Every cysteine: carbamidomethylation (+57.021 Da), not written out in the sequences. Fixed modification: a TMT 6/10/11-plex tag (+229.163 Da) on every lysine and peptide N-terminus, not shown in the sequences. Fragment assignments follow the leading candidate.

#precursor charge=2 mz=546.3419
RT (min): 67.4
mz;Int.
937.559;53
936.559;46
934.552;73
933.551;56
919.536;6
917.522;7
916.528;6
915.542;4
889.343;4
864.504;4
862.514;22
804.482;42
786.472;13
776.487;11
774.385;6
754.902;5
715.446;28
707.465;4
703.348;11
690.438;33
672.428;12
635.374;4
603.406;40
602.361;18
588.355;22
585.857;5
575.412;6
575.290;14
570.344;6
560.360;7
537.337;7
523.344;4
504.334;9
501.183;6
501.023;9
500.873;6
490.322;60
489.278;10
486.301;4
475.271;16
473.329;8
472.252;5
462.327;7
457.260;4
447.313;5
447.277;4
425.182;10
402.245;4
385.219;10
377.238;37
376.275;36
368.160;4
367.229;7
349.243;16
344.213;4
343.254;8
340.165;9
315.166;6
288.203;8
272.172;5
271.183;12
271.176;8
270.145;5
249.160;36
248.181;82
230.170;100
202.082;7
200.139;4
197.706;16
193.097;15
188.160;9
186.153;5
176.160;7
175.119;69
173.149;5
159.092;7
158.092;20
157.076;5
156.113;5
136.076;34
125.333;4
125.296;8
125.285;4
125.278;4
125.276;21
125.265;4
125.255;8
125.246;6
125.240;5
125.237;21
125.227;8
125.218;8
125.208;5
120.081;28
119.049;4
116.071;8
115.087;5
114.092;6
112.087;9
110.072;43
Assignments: Imm-R-NH3 112.09, Imm-F 120.08, y1-NH3 158.09, y1 175.12, whole tag 230.17, y2-NH3 271.18, y2 288.20, int(LSN) 315.17, a1 349.24, b1 377.24, y3-NH3 385.22, y3 402.25, a2 462.33, y4-NH3 472.25, y4 489.28, b2 490.32, prec-H2O^2 537.34, a3 575.41, y5 602.36, b3 603.41, b4-H2O 672.43, b4 690.44, y6 715.45, a5 776.49, b5-H2O 786.47, b5 804.48
Best hit: FLLSNLR (confidence 99%)
Modifications: only the fixed ones
Molecular formula: C48[13C]4H87N12[15N]O12
Theoretical neutral mass: 1090.6702 Da
Mass error: -0.8 ppm
Cleavages seen: 6 of 6
Protein's organism: Gadus morhua

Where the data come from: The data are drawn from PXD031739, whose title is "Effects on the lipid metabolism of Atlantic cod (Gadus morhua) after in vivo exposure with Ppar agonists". Sampled organism(s): Gadus morhua. Conditions of this sample: material: liver. enzyme=trypsin. MS2 spectra: HCD, acquired on Q Exactive.